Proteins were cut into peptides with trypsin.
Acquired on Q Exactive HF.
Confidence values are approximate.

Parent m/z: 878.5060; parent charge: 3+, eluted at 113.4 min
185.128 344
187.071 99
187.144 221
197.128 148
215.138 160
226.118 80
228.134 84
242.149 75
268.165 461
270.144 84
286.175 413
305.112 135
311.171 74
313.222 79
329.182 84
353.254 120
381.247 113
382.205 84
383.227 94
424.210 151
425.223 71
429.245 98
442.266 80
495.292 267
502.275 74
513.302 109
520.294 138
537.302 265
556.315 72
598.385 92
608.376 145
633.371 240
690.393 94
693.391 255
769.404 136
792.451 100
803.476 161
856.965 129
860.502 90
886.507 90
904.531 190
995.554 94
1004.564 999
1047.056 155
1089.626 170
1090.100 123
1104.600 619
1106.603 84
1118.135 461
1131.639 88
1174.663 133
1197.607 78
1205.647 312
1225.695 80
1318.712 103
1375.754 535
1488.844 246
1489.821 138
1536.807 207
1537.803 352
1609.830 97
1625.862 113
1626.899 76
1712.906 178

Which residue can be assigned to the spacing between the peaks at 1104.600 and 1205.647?
Gap 101.047: threonine (T), residue mass 101.048.

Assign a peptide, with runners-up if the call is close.
#1 ALTLGGIPVVSHLGLTPQSVGVLGGYK (very strong)

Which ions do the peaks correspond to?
{"537.302": "y(5)", "693.391": "y(7)", "792.451": "y(8)", "1104.600": "y(11)", "1205.647": "y(12)", "1318.712": "y(13)", "1375.754": "y(14)", "1488.844": "y(15)", "1712.906": "y(17)", "856.965": "y(17) 2+", "1004.564": "y(20) 2+", "1089.626": "y(22) 2+", "1118.135": "y(23) 2+", "1174.663": "y(24) 2+", "185.128": "b(2)", "286.175": "b(3)", "513.302": "b(6)", "995.554": "y(20)-H2O 2+", "268.165": "b(3)-H2O", "381.247": "b(4)-H2O", "495.292": "b(6)-H2O", "608.376": "b(7)-H2O", "187.144": "internal-LT-CO", "197.128": "internal-PV", "215.138": "internal-LT", "226.118": "internal-PQ", "228.134": "internal-LGG", "329.182": "internal-TLGG", "383.227": "internal-PVVS", "633.371": "internal-PVVSHL"}

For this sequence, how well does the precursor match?
Calculated m/z: 878.5057; error: +0.4 ppm.